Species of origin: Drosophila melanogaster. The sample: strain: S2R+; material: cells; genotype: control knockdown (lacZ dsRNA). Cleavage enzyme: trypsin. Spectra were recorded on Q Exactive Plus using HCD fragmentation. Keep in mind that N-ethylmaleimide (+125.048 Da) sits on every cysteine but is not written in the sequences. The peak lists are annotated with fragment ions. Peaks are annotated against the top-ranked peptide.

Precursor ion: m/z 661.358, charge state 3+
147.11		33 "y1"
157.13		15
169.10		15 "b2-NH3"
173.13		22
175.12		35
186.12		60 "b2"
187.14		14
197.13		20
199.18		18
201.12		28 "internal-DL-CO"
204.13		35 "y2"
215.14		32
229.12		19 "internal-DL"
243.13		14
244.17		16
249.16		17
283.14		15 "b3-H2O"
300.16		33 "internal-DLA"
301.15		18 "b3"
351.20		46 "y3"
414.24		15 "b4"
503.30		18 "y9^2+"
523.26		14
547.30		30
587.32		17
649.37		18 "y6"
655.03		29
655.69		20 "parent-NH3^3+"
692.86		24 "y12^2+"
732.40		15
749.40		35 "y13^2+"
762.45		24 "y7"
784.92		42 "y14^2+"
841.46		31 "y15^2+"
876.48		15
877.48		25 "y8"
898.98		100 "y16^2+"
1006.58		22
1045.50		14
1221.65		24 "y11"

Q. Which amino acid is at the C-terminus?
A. K = lysine.

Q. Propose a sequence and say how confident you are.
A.
* GKDLALYSEKDLANIFGK (confidence 0.99)

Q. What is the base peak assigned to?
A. The signal at m/z 898.98 corresponds to y16^2+, namely the last 16 residues (DLALYSEKDLANIFGK), charge 2+.